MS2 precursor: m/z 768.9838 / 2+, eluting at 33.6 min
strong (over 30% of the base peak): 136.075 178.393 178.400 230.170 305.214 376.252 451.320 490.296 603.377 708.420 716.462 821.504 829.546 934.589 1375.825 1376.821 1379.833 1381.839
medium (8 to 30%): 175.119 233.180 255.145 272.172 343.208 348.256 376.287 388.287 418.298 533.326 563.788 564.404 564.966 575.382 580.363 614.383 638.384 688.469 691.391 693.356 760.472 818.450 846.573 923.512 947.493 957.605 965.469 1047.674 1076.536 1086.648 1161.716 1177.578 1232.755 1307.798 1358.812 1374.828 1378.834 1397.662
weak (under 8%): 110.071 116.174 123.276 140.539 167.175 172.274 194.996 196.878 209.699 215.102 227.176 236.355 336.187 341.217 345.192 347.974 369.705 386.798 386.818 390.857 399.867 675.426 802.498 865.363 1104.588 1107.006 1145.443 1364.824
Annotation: 451.320 [y1 +K(tmtpro)] | 580.363 [y2 +E] | 708.420 [y3 +Q] | 821.504 [y4 +L] | 934.589 [y5 +L] | 1047.674 [y6 +L] | 1161.716 [y7 +N] | 376.252 [b1 +(tmtpro)-A] | 490.296 [b2 +N] | 603.377 [b3 +L] | 716.462 [b4 +L] | 829.546 [b5 +L] | 957.605 [b6 +Q] | 1086.648 [b7 +E] | 691.391 [y3-NH3] | 348.256 [a1] | 575.382 [a3] | 688.469 [a4] | 760.472 [prec-NH3 2+] | 227.176 [int LL] | 341.217 [int NLL] | 305.214 [tag ion]
Possible sequences:
1) (tmtpro)-ANLLLQEK(tmtpro) (high)
Monoisotopic mass: 1535.9532 Da
Explained intensity: 45%
Bonds covered: 7 of 7
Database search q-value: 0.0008
Source protein: Transcriptional activator HAA1 (HAA1, Q12753)
Residues: 403-410
Order not fixed by the main ion series: none

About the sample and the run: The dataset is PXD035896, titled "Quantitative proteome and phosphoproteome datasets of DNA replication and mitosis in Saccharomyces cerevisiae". The sample derives from Saccharomyces cerevisiae. Recorded for this sample: strain: W303; material: cells; genotype: wild type; medium: YEPD (yeast extract, peptone, glucose); method: TMT isobaric labelling. Cleaved with trypsin. Fragmented by HCD.